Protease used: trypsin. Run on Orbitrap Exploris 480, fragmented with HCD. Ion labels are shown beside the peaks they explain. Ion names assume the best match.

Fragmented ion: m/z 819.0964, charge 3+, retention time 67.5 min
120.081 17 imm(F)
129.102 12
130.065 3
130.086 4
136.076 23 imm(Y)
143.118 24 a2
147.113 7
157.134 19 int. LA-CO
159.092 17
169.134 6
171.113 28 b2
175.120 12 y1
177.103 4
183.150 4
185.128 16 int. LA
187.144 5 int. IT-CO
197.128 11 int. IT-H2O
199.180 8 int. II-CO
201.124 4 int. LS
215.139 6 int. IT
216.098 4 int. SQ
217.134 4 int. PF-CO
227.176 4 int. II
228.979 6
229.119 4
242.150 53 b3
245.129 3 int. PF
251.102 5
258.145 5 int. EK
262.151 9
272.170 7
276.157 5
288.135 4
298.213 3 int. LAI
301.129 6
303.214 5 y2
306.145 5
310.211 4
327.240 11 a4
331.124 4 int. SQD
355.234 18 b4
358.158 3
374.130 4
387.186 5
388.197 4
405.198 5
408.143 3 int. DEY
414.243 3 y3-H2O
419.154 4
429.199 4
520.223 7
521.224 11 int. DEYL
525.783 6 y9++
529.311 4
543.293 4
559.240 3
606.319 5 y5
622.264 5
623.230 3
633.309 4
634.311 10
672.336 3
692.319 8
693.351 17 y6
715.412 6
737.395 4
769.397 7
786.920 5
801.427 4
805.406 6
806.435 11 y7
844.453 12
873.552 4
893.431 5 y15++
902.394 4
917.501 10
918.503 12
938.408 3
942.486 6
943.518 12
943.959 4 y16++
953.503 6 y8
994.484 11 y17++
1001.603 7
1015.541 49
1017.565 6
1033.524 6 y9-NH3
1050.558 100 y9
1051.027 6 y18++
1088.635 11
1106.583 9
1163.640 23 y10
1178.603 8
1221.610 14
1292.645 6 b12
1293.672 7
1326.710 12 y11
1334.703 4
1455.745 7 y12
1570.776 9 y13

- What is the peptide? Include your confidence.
  GLAIITTSQDEYLPFLSSSEKR
P(correct): 99%

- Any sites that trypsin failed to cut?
  Number missed: 1, directly after K21.

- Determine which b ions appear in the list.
  b2, b3, b4 and b12.

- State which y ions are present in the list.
  y1, y2, y5, y6, y7, y8, y9, y10, y11, y12, y13, y15, y16, y17 and y18.

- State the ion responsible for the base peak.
  That peak, m/z 1050.558, is y9: the last 9 residues (PFLSSSEKR), charge 1+.